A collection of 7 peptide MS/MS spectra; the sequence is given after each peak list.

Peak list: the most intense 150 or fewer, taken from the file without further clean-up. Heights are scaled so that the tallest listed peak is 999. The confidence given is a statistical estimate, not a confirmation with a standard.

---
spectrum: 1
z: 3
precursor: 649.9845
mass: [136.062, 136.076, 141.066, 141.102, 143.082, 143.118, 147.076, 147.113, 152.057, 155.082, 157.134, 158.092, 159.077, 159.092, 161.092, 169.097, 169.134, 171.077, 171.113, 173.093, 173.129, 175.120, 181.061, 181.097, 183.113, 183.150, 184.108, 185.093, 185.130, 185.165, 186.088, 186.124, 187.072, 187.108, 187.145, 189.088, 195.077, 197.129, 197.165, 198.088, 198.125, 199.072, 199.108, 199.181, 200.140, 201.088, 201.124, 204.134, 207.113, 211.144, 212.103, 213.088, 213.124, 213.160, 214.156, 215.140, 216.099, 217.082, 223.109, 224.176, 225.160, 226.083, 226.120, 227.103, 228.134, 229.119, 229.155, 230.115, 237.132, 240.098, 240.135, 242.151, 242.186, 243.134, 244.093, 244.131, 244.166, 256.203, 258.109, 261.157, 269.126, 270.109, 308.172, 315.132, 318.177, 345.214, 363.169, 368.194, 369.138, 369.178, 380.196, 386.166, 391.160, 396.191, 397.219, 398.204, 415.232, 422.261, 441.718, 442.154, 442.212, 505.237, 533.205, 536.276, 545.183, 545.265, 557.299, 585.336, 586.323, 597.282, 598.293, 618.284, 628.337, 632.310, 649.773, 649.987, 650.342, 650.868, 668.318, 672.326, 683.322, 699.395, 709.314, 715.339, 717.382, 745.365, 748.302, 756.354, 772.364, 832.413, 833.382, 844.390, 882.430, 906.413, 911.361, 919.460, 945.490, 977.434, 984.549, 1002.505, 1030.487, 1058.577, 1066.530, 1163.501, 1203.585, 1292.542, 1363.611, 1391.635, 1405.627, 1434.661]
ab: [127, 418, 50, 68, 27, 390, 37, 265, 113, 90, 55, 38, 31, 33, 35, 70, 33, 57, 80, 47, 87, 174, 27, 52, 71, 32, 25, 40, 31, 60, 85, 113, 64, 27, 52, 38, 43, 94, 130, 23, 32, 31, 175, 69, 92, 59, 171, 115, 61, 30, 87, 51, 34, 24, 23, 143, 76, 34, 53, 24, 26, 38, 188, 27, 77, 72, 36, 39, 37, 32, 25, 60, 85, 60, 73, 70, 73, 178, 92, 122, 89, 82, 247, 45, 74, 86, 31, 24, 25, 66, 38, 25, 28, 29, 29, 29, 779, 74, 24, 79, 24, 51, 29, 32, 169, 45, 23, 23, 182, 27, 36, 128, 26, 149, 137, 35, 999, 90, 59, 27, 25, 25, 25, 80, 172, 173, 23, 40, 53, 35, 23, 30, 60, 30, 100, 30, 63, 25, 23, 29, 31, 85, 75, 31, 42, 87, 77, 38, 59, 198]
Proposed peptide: KLEGEAYQFHC(+57.02)AVPGNK (0.99)
Elemental formula: C86H130N24O26S; Theoretical neutral mass: 1946.9309 Da; Mass error: +0.4 ppm; Order taken from the database: K1-L2, E3-E5, Y7-Q8
Annotation:
Y immonium 136.076
y1+ 147.113
b2-H2O+ 224.176
b2-NH3+ 225.160
int GEA-H2O 240.098
b2+ 242.186
y2-NH3+ 244.131
int GEA 258.109
y2+ 261.157
int PGN 269.126
y3+ 318.177
int AYQ 363.169
int VPGN 368.194
int HC(+57.02)A 369.138
y4-H2O+ 397.219
y4-NH3+ 398.204
y4+ 415.232
y8++ 441.718
b5+ 557.299
y6+ 585.336
b6+ 628.337
parent+++ 649.987
b12-NH3++ 709.314
y7+ 745.365
b15++ 844.390
y8+ 882.430
b8+ 919.460
b9+ 1066.530
b10+ 1203.585
b11+ 1363.611
y12+ 1391.635
b12+ 1434.661

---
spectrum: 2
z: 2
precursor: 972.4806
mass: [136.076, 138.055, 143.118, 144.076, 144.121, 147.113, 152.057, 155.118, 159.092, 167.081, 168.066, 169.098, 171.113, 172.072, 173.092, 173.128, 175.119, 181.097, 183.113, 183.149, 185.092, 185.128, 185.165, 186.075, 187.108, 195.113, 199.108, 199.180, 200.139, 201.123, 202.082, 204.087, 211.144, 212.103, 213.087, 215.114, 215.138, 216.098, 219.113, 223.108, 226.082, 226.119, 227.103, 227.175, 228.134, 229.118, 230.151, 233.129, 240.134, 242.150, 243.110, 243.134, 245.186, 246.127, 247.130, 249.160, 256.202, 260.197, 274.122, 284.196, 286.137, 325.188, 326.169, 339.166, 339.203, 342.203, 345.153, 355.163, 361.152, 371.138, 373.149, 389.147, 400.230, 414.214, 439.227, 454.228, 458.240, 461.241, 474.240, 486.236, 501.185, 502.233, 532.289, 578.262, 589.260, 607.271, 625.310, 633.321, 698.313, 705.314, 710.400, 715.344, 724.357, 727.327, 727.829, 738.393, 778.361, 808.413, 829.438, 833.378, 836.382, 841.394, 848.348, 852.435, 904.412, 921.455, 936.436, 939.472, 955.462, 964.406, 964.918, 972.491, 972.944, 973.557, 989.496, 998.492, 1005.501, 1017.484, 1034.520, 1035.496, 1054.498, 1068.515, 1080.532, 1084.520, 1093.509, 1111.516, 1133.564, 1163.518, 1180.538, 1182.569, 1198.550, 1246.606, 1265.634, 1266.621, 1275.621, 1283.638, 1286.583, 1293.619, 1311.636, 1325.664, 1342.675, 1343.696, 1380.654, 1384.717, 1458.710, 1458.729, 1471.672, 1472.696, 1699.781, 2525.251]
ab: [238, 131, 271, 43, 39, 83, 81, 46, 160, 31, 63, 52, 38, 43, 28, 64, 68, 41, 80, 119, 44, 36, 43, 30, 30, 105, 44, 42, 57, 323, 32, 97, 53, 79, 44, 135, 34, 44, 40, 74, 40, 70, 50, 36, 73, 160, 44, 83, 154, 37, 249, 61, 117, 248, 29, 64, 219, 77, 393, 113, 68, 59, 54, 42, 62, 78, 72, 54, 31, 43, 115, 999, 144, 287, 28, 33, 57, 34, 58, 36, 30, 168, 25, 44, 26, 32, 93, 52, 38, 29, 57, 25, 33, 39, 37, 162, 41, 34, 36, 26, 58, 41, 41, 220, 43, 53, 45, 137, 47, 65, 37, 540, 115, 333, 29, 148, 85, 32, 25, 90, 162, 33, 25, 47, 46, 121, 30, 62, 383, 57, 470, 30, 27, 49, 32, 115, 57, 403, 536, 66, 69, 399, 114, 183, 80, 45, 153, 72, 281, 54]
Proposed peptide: (-17.03)-QNFIDPLQNLC(+57.02)DKDLK (0.90)
Elemental formula: C85H134N22O28S; Theoretical neutral mass: 1942.9459 Da; Mass error: +0.4 ppm; Order taken from the database: Q1-N2, N9-D14
Annotation:
y1+ 147.113
b2+ 226.082
y2+ 260.197
a3+ 345.153
b3+ 373.149
a4+ 458.240
b4+ 486.236
b6+ 698.313
b8-H2O+ 921.455
y8+ 1005.501
b9-H2O+ 1035.496
y9+ 1133.564
y11+ 1343.696
y12+ 1458.729

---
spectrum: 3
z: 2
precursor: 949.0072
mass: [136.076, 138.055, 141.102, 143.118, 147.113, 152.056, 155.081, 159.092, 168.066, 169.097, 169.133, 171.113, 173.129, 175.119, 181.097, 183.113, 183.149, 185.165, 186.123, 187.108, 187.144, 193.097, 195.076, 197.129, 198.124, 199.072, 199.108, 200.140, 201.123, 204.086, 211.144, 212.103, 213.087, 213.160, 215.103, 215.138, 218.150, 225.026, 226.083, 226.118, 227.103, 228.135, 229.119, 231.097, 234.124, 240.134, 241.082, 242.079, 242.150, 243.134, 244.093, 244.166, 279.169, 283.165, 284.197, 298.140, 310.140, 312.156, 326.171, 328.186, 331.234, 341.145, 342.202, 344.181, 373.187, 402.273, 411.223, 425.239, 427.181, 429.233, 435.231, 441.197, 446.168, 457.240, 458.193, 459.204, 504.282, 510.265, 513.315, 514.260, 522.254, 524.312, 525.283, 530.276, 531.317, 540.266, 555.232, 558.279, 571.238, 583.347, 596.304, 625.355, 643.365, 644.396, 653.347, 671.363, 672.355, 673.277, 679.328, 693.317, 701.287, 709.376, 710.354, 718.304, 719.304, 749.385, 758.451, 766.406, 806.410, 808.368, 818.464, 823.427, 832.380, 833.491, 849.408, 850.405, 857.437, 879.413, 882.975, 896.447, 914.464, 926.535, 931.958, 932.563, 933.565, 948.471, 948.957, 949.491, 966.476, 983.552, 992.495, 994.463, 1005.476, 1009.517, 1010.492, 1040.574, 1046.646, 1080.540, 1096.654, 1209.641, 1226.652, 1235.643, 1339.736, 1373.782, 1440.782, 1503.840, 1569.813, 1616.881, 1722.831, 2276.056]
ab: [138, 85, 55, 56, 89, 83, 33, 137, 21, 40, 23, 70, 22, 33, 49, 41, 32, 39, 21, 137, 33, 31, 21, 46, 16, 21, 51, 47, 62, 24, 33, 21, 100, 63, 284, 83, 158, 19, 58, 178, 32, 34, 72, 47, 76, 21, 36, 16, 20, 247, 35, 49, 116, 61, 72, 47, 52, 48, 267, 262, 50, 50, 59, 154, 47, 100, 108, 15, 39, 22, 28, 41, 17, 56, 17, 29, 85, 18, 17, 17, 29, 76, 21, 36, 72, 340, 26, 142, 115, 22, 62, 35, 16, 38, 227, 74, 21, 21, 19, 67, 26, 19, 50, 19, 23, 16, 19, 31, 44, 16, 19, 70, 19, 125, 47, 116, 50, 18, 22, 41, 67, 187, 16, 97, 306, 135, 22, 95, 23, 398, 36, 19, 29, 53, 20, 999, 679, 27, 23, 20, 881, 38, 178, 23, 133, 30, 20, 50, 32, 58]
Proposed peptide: DVLETLWGGPANLEAIAK (0.99)
Elemental formula: C86H137N21O27; Theoretical neutral mass: 1895.9993 Da; Mass error: +0.3 ppm; Order taken from the database: D1-V2, P10-A11
Annotation:
int PA-CO 141.102
y1+ 147.113
int GP 155.081
W immonium 159.092
int PA 169.097
int VL-CO 185.165
a2+ 187.108
int TL-CO 187.144
int TL-H2O 197.129
y2-H2O+ 200.140
y2-NH3+ 201.123
int GGP 212.103
int ET-H2O 213.087
int VL 213.160
b2+ 215.103
int TL 215.138
y2+ 218.150
int GPA 226.118
int NL 228.135
int ET 231.097
int LE 243.134
int LET-H2O 326.171
b3+ 328.186
y3+ 331.234
int VLE 342.202
int LET 344.181
y4+ 402.273
y5+ 531.317
b5-H2O+ 540.266
b5+ 558.279
int PANLEA 596.304
a6+ 643.365
y6+ 644.396
b6-H2O+ 653.347
b6+ 671.363
y7+ 758.451
b7+ 857.437
y17-NH3++ 882.975
b8-H2O+ 896.447
b8+ 914.464
y9+ 926.535
y10+ 983.552
y11+ 1040.574
y12-NH3+ 1209.641
y12+ 1226.652
y13+ 1339.736
y14+ 1440.782
y15+ 1569.813

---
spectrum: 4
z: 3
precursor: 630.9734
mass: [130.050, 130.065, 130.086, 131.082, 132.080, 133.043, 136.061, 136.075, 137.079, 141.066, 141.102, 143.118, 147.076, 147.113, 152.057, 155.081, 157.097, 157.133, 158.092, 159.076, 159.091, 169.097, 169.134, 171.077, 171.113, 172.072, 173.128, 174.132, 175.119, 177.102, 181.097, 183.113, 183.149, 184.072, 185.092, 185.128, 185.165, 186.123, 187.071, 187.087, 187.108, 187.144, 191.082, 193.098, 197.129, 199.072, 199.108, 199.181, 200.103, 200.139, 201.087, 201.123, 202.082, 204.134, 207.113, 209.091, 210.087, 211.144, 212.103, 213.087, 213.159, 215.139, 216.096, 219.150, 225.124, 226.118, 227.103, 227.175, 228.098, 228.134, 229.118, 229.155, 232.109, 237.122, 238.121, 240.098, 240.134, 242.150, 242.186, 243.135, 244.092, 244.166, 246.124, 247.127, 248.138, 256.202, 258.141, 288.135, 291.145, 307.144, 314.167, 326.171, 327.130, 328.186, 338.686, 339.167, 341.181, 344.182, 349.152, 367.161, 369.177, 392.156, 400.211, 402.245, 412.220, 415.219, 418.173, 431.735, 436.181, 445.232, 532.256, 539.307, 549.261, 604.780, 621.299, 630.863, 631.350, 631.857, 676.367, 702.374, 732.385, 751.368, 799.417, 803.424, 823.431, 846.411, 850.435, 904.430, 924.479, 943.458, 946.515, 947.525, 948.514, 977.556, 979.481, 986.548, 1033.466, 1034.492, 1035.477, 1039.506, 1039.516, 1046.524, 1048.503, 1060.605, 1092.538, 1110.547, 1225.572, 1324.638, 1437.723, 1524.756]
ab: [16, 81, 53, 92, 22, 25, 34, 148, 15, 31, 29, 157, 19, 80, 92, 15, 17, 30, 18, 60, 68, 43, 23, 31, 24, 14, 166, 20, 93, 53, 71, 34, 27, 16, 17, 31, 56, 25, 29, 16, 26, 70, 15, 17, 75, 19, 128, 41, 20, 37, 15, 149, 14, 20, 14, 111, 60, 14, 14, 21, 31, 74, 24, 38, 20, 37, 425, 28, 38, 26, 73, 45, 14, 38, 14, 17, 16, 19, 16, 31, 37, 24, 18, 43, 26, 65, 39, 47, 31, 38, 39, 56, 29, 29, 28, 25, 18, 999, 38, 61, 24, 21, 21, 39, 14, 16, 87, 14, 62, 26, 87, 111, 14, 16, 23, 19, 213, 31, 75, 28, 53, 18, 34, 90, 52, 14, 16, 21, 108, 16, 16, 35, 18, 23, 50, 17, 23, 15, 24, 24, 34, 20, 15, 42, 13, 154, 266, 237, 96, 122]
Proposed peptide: (-17.03)-QPGTSLVDADTFHHQVR (0.99)
Elemental formula: C82H123N25O27; Theoretical neutral mass: 1889.9020 Da; Mass error: -1.9 ppm; Order taken from the database: Q1-P2, G3-T4, Q15-V16
Annotation:
y1-NH3+ 158.092
y1+ 175.119
a2+ 181.097
b2-H2O+ 191.082
b2+ 209.091
a3+ 238.121
int LVD 328.186
y5++ 338.686
a4+ 339.167
b4-H2O+ 349.152
b4+ 367.161
y3+ 402.245
y6++ 412.220
int SLVD 415.219
b5-H2O+ 436.181
y4+ 539.307
b6-H2O+ 549.261
y10-NH3++ 604.780
y5+ 676.367
y6+ 823.431
y7+ 924.479
y8+ 1039.506
y9-H2O+ 1092.538
y9+ 1110.547
y10+ 1225.572
y11+ 1324.638
y12+ 1437.723
y13+ 1524.756

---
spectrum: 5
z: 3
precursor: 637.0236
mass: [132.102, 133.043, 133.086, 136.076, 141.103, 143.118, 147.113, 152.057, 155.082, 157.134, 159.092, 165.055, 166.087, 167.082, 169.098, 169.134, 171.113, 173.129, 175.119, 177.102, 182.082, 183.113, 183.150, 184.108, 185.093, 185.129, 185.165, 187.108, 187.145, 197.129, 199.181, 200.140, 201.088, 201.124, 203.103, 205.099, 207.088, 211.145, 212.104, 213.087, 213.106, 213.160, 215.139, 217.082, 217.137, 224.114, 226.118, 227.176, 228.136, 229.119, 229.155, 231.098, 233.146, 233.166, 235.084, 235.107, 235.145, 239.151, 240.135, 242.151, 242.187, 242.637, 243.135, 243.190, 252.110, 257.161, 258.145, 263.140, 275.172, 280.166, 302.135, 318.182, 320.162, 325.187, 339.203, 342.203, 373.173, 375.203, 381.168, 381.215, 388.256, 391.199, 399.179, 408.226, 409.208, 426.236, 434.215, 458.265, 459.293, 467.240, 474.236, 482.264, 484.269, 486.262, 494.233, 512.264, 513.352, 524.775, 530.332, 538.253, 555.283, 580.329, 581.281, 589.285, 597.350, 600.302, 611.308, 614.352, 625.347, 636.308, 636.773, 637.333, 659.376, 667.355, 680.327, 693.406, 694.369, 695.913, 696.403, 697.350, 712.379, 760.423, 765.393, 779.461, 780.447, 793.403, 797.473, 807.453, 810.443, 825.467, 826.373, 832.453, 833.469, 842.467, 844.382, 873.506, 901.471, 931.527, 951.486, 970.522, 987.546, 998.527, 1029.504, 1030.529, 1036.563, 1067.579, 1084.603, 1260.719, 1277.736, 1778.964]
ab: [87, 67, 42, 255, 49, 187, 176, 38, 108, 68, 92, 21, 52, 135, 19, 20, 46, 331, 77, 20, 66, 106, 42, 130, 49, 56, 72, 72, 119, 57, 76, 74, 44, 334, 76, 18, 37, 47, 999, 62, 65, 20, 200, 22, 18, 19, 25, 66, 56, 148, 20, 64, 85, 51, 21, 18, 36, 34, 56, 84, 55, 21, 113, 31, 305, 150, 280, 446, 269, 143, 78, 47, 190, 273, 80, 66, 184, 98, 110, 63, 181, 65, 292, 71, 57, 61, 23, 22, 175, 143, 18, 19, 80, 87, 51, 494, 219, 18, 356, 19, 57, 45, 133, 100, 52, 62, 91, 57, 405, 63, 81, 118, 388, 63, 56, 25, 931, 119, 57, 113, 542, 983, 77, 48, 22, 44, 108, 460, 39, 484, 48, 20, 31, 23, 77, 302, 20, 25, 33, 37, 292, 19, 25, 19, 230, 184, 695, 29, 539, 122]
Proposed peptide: HNFLLSLPNITEAAIQK (0.99)
Elemental formula: C87H141N23O25; Theoretical neutral mass: 1908.0469 Da; Mass error: +1.1 ppm; Order taken from the database: H1-N2
Annotation:
y1+ 147.113
int AI-CO 157.134
int LS-CO 173.129
int LS-H2O 183.113
int LP-CO 183.150
int PN-CO 184.108
int AI 185.129
int IT-CO 187.145
int IT-H2O 197.129
int LL-CO 199.181
int NI-CO 200.140
int EA 201.088
int LS 201.124
int TE-CO 203.103
int LP 211.145
int PN 212.104
int TE-H2O 213.087
int PN isotope 213.106
int IT 215.139
a2+ 224.114
int LL 227.176
int NI 228.136
int TE 231.098
b2-NH3+ 235.084
int IQ 242.151
b2+ 252.110
y2-H2O+ 257.161
y2-NH3+ 258.145
y2+ 275.172
int TEA 302.135
int LPN 325.187
int TEAA 373.173
int NFL 375.203
b3-H2O+ 381.168
y3+ 388.256
b3+ 399.179
int PNIT 426.236
y4+ 459.293
a4+ 484.269
b4+ 512.264
y5+ 530.332
int PNITE 555.283
a5+ 597.350
b5+ 625.347
y6+ 659.376
b6-H2O+ 694.369
b6+ 712.379
y7+ 760.423
a7+ 797.473
b7-H2O+ 807.453
b7+ 825.467
y8+ 873.506
y9-NH3+ 970.522
y9+ 987.546
b9+ 1036.563
y10-NH3+ 1067.579
y10+ 1084.603

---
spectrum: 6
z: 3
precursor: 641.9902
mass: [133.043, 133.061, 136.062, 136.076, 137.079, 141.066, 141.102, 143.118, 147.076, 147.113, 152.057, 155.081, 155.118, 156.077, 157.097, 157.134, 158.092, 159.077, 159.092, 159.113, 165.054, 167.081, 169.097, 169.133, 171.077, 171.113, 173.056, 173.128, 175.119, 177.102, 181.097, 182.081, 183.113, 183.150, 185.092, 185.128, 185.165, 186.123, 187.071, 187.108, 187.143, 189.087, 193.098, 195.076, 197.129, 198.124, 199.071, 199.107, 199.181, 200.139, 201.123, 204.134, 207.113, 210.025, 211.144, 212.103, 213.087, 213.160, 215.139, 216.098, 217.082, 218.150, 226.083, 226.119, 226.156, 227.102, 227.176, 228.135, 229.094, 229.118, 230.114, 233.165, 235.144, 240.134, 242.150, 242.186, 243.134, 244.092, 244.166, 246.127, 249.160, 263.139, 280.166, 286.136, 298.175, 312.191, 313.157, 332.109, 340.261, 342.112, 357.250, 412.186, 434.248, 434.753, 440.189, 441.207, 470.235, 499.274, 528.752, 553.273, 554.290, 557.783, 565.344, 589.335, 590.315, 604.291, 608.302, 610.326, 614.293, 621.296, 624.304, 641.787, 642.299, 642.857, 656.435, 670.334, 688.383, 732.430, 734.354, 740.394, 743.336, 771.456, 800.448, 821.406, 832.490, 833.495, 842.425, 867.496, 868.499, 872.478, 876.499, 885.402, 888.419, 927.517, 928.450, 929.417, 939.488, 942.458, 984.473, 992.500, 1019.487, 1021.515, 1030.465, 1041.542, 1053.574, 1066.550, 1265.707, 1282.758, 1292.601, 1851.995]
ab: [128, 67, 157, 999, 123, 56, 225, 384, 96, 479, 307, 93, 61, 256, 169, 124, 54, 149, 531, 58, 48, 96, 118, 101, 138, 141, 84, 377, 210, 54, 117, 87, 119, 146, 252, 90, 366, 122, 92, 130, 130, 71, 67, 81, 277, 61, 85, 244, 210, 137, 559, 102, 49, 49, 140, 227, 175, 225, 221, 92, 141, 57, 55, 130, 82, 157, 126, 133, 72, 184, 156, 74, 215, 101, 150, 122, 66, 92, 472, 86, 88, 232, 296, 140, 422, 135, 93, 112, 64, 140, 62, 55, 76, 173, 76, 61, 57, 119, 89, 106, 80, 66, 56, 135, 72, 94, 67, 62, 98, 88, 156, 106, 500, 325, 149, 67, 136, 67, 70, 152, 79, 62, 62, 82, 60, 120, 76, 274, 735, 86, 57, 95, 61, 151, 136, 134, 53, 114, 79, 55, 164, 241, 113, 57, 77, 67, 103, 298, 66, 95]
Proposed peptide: LPTNQLQVTWEDHASGK (0.90)
Elemental formula: C84H130N24O28; Theoretical neutral mass: 1922.9486 Da; Mass error: +0.1 ppm; Order taken from the database: N4-Q5, L6-V8, D12-S15
Annotation:
y1+ 147.113
W immonium 159.092
a2+ 183.150
y2-H2O+ 186.123
y2-NH3+ 187.108
y2+ 204.134
b2+ 211.144
b3+ 312.191
b5+ 554.290
y16+++ 604.291
y6+ 614.293
y7+ 743.336
b8-H2O+ 876.499
y8+ 929.417
y9+ 1030.465

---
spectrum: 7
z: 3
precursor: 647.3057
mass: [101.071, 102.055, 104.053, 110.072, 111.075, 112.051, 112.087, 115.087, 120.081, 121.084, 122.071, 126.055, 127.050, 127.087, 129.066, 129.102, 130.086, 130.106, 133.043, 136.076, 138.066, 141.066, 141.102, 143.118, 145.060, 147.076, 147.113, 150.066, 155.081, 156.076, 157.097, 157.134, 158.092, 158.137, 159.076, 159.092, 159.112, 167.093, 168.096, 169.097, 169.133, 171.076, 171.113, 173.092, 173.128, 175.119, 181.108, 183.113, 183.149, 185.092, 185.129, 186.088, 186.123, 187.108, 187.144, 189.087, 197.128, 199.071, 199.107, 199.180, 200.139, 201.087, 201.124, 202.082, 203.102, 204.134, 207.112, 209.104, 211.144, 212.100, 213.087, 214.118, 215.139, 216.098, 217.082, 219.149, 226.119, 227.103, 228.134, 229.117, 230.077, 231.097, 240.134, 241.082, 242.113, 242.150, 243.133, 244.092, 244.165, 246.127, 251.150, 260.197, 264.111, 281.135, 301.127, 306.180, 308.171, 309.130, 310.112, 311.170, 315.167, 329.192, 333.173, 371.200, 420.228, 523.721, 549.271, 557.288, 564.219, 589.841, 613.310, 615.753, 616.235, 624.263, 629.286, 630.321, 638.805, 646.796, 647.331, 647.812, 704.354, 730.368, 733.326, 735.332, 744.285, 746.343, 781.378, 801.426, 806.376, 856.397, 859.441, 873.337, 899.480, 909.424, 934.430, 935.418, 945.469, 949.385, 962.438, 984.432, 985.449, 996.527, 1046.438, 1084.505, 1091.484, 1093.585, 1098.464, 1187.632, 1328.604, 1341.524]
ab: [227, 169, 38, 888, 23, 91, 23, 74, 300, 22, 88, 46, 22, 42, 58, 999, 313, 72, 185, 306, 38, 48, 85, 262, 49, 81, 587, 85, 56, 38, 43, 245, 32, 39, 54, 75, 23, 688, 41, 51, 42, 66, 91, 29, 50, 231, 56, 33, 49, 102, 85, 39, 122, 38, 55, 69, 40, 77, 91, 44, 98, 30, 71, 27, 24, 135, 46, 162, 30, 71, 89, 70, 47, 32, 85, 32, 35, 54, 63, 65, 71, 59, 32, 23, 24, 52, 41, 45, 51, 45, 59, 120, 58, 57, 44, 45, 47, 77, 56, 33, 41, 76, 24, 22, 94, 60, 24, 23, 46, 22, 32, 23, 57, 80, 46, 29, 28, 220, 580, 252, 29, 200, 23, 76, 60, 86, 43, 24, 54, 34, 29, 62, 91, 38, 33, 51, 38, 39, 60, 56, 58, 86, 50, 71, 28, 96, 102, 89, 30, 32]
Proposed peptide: TPLHYAAANC(+57.02)HFHC(+57.02)IK (0.90)
Elemental formula: C86H126N26O22S2; Theoretical neutral mass: 1938.8981 Da; Mass error: -1.5 ppm; Order taken from the database: T1-P2, L3-H4, A7-H11
Annotation:
H immonium 110.072
H immonium isotope 111.075
F immonium 120.081
F immonium isotope 121.084
y1-H2O+ 129.102
y1-NH3+ 130.086
y1-H2O+ isotope 130.106
C(cam) immonium 133.043
Y immonium 136.076
y1+ 147.113
a2+ 171.113
b2+ 199.107
int AAA 214.118
y2+ 260.197
b6-H2O++ 333.173
y3+ 420.228
y4+ 557.288
y10++ 629.286
y5+ 704.354
y12++ 746.343
y8-NH3+ 1098.464
y11+ 1328.604

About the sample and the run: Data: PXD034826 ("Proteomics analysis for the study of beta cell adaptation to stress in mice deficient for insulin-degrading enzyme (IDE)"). The sample comes from Mus musculus. Protease used: trypsin. Note that the instrument was timsTOF. Charge deconvolution was applied to those fragments whose charge was readable.